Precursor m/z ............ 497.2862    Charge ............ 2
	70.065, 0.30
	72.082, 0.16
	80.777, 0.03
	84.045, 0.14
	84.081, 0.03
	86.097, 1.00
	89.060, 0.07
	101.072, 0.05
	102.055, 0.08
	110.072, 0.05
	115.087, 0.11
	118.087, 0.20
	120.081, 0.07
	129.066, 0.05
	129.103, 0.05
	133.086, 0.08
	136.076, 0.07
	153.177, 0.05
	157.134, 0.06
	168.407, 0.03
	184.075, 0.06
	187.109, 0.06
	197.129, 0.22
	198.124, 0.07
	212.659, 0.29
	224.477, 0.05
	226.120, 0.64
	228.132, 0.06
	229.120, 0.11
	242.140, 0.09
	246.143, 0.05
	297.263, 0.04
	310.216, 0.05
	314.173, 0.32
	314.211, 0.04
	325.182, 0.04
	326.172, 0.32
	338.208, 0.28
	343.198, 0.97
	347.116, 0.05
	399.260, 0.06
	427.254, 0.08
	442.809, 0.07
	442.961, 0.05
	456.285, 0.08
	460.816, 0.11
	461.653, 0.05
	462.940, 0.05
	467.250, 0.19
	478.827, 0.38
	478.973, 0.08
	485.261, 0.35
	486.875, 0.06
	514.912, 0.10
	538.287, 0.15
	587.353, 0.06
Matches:
#1 (-17.03)-QILEAIPQV (confident, 99%)
Chemical formula: C46H76N10O14; Calculated monoisotopic mass: 992.5542 Da; Precursor mass error: +3.6 ppm; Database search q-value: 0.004; Taxon: Homo sapiens; Measured neutral mass: 992.558 Da; Order taken from the database: Q1-L3
Peak labels: [(70.065, "imm P"), (72.082, "imm V"), (84.045, "a1+"), (86.097, "imm L/I"), (101.072, "imm Q"), (102.055, "imm E"), (118.087, "y1+"), (197.129, "a2+"), (198.124, "internal PQ-CO"), (226.120, "internal PQ"), (229.120, "y2-NH3+"), (246.143, "y2+"), (310.216, "a3+"), (314.173, "internal LEA"), (326.172, "y3-NH3+"), (338.208, "b3+"), (343.198, "y3+"), (427.254, "internal ILEA"), (456.285, "y4+"), (467.250, "b4+"), (538.287, "b5+")]

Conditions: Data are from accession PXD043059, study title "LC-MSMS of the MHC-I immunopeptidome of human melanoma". Species: Homo sapiens. The workflow contained no protease digestion step. Note that the instrument was orbitrap.